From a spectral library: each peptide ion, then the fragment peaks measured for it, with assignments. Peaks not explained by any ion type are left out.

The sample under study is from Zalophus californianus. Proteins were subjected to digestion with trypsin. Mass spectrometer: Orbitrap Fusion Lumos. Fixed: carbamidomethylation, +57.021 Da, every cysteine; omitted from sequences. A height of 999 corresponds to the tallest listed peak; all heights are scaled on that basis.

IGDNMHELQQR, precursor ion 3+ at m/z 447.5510
(110.071,516)(imm. H) (175.120,549)(y1)
(287.099,327)(int(GDN)) (405.714,657)(y6++)
(544.322,728)(y4) (614.279,464)(y10++)
(673.369,999)(y5) (810.423,867)(y6)
(941.472,361)(y7)
Certainty: very high